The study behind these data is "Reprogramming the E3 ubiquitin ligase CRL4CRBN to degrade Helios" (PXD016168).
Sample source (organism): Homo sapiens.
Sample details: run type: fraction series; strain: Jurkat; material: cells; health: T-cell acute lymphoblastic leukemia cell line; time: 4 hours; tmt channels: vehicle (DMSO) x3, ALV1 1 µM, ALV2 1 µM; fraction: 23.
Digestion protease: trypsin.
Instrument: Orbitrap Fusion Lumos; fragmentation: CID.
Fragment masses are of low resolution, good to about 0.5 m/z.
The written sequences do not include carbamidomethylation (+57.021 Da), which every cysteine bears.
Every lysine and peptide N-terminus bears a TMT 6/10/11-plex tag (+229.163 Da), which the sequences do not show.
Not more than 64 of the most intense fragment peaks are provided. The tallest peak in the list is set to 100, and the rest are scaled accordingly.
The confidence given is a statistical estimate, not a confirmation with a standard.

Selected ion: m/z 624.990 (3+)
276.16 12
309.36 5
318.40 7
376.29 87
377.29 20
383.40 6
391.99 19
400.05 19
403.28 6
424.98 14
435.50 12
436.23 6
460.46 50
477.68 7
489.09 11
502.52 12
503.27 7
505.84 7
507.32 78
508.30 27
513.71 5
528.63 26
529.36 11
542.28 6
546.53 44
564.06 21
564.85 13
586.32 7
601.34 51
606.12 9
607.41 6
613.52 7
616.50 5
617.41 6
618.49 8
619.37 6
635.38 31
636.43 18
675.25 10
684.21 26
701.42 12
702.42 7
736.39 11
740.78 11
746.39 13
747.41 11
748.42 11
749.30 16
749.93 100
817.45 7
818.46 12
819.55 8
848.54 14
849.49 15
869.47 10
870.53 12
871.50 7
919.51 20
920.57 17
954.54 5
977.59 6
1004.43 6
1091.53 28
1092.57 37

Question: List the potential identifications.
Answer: EVQDFAGDFQMK
Est. probability: 0.99

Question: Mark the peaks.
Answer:
mz,ion
376.29,y1
507.32,y2
460.46,b6^2
546.53,b8^2
635.38,y3
1091.53,b8
508.30,y2 M+1
377.29,y1 M+1
919.51,b6
848.54,b5
701.42,b4
489.09,b7^2
586.32,b3
702.42,b4 M+1
477.68,y6^2
318.40,y3^2
617.41,y3-18
954.54,y6

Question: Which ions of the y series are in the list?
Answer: y1, y2, y3 and y6.